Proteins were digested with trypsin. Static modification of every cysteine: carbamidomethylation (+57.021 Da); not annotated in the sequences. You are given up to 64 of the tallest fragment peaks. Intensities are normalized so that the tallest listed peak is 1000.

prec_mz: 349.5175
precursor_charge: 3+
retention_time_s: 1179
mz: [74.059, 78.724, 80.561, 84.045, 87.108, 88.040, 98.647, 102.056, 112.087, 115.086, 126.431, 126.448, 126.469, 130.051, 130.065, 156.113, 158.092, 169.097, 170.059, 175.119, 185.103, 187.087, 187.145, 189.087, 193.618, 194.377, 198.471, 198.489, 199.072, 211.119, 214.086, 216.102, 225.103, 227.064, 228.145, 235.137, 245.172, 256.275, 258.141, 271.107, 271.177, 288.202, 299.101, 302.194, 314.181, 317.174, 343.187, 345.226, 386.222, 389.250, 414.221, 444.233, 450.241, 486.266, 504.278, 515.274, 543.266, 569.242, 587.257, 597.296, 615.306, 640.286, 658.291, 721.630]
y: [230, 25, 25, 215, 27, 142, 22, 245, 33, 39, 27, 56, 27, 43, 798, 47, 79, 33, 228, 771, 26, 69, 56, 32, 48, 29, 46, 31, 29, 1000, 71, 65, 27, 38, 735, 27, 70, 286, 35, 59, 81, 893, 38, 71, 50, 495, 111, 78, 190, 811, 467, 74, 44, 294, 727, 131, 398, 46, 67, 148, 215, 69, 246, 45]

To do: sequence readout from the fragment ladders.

In neutral form, the 3+ precursor at m/z 349.5175 has a mass of 1045.531 Da.

The y ladder begins at 19.018 (water plus a proton) and is read from the C-terminus:
y1 175.119: +156.101 = R
y2 288.202: +113.083 = L/I
y3 389.250: +101.048 = T
y4 504.278: +115.028 = D
MH+ exceeds the last y ion by 542.26, corresponding to a stretch that the mass alone does not identify

Start at 1.007 (a proton) and follow the b series from the N-terminus:
b2 228.145: +227.138 = a gap, perhaps A + R, or L/I + N, or Q + V
b3 414.221: +186.076 = W
b4 543.266: +129.045 = E
b5 658.291: +115.025 = D
What remains between the final b ion and the whole peptide (MH+, less water)? 370.24 = a stretch that the mass alone does not identify

These steps get as far as <gap 227.138>WEDTLR, leaving the gaps open. L = Leu or Ile.

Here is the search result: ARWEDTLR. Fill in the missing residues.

Gap 227.138 -> AR (227.138)
Its calculated mass is 1045.530 Da, and the precursor gives 1045.531.

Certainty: 99%
Fragment matches:
ion	m/z
b2-NH3	211.119
y2	288.202
y3	389.250
y1	175.119
b2	228.145
y4	504.278
b3	414.221
b4	543.266
y4-H2O	486.266
b5	658.291
immonium E	102.056
immonium T	74.059
immonium E-H2O	84.045
y5-H2O	615.306
immonium D	88.040
a4	515.274
internal RW	343.187
y2-NH3	271.177
y1-NH3	158.092
b5-H2O	640.286
internal RWED	587.257
immonium R-NH3	112.087